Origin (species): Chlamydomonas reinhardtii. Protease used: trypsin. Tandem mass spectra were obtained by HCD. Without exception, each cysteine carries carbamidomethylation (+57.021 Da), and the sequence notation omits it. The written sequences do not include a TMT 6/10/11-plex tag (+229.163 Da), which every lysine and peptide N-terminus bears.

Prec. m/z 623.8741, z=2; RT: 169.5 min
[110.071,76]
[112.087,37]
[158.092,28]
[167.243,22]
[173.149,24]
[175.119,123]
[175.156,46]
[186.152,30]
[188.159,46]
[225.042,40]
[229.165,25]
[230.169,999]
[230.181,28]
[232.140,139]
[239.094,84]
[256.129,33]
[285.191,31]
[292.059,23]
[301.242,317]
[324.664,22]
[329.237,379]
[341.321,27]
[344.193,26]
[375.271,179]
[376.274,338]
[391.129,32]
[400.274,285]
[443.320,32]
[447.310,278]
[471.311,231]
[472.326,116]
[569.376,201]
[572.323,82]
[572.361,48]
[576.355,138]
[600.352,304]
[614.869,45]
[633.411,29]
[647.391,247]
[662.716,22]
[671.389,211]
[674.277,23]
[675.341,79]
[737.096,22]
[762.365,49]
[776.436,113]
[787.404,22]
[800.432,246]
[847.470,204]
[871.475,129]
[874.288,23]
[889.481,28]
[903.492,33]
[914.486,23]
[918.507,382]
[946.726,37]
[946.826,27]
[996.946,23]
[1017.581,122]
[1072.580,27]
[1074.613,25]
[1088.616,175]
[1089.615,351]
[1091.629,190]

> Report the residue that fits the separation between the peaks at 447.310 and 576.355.
The two peaks differ by 129.045; this matches glutamate (E), residue mass 129.043.

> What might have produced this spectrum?
VAAEAEAK
Conf.: 99%

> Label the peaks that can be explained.
tag ion (230.17), a_1 (301.24), b_1 (329.24), y_1 (376.27), b_2 (400.27), a_3 (443.32), y_2 (447.31), b_3 (471.31), a_4 (572.36), y_3 (576.36), b_4 (600.35), precursor-H2O²⁺ (614.87), y_4 (647.39), b_5 (671.39), y_5 (776.44), b_6 (800.43), y_6 (847.47), b_7 (871.48), y_7 (918.51)

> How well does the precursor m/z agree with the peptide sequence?
The error is +0.2 ppm relative to the theoretical m/z of 623.8740.

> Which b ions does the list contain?
b1, b2, b3, b4, b5, b6 and b7.

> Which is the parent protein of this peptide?
Ion transport domain-containing protein (CHLRE_06g278226v5, A0A2K3DP89), residues 638 to 645.